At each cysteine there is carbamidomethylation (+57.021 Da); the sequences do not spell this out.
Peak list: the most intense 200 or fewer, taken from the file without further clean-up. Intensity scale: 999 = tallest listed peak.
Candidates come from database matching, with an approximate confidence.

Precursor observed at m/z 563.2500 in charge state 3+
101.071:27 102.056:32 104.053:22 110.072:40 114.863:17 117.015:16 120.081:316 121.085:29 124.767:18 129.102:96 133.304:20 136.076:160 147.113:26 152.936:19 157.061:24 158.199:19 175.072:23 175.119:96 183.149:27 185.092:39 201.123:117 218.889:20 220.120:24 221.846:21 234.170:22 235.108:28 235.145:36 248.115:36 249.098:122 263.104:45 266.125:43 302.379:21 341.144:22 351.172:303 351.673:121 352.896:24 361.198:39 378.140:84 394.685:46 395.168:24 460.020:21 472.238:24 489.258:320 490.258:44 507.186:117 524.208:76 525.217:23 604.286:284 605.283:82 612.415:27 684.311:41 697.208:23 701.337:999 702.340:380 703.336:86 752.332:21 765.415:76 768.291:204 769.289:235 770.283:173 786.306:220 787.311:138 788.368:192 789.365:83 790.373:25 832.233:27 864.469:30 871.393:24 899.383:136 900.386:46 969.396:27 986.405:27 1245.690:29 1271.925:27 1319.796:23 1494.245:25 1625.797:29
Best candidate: QHEEFDLSPDQWR as its M+1 isotope
Estimated probability: 0.90
Competing matches: nothing close
Explained intensity: 78%
Bonds covered: 10 of 12
Protein match: Telomerase-binding protein EST1A (SMG6, Q86US8)
Taxon: Homo sapiens
Peak annotations: 701.337: y5, 702.340: y5 iso1, 489.258: y3, 120.081: imm. F, 351.172: y5(2+), 604.286: y4, 769.289: b6-H2O iso1, 786.306: b6, 768.291: b6-H2O, 788.368: y6, 787.311: b6 iso1, 899.383: b7, 249.098: b2-NH3, 351.673: y5(2+) iso1, 507.186: b4-NH3, 201.123: internal LS, 175.119: y1, 378.140: b3-NH3, 789.365: y6 iso1, 524.208: b4, 900.386: b7 iso1, 394.685: y6(2+), 263.104: internal FD, 490.258: y3 iso1, 266.125: b2, 684.311: y5-NH3, 110.072: imm. H, 361.198: y2, 185.092: internal SP, 248.115: b2-H2O, 102.056: imm. E, 121.085: imm. F iso1, 235.108: internal FD-CO, 101.071: a1, 969.396: b8-NH3, 790.373: y6 iso2, 395.168: b3, 871.393: a7, 341.144: internal PDQ

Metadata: Sample origin: Homo sapiens. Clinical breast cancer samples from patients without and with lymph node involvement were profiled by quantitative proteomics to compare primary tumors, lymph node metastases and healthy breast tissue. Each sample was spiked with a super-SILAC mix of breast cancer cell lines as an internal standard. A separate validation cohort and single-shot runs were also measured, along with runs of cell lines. Experimental condition: strain: MCF7; material: cell line. The proteins were cleaved with trypsin. Acquired with HCD fragmentation.